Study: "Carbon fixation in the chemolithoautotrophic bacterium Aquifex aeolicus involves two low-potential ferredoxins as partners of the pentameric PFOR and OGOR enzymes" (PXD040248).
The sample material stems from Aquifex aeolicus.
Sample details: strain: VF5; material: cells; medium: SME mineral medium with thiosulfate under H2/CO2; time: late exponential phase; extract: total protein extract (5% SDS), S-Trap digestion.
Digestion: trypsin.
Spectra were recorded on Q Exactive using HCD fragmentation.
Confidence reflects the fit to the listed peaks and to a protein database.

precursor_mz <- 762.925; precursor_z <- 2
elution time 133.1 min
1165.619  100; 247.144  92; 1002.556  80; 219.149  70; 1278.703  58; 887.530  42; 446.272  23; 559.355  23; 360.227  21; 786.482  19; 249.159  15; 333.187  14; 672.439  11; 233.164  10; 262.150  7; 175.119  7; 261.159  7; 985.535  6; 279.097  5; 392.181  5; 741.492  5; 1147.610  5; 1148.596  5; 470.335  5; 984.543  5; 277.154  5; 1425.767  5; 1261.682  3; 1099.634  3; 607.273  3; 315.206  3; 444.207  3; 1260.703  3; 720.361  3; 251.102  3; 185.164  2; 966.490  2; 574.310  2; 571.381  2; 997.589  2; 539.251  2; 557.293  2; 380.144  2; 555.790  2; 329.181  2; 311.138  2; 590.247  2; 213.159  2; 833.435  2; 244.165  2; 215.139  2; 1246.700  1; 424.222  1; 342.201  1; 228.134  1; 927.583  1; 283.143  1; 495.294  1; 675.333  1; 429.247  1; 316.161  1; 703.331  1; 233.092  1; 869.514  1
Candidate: VFLYDTNLILASR
Conf.: confident, 99%
Modifications: none; Monoisotopic mass: 1523.8348 Da; Explained intensity: 93%; Backbone bonds with an ion: 12 of 12; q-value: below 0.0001; Protein: Uncharacterized protein (aq_2140, O67897); Residues: 3-15; Protein's organism: Aquifex aeolicus
Matched peaks:
| m/z | ion |
|---|---|
| 175.119 | y_1 |
| 219.149 | a_2 |
| 228.134 | int. NL |
| 233.164 | int. FL-28 |
| 247.144 | b_2 |
| 249.159 | int. LY-28 |
| 251.102 | int. YD-28 |
| 261.159 | int. FL |
| 262.150 | y_2 |
| 277.154 | int. LY |
| 279.097 | int. YD |
| 316.161 | y_3-17 |
| 329.181 | int. TNL |
| 333.187 | y_3 |
| 360.227 | b_3 |
| 380.144 | int. YDT |
| 392.181 | int. LYD |
| 424.222 | int. FLY |
| 429.247 | y_4-17 |
| 444.207 | int. DTNL |
| 446.272 | y_4 |
| 539.251 | int. FLYD |
| 559.355 | y_5 |
| 574.310 | y_10-18^2 |
| 672.439 | y_6 |
| 786.482 | y_7 |
| 869.514 | y_8-18 |
| 887.530 | y_8 |
| 966.490 | b_8 |
| 984.543 | y_9-18 |
| 985.535 | y_9-17 |
| 1002.556 | y_9 |
| 1147.610 | y_10-18 |
| 1148.596 | y_10-17 |
| 1165.619 | y_10 |
| 1260.703 | y_11-18 |
| 1261.682 | y_11-17 |
| 1278.703 | y_11 |
| 1425.767 | y_12 |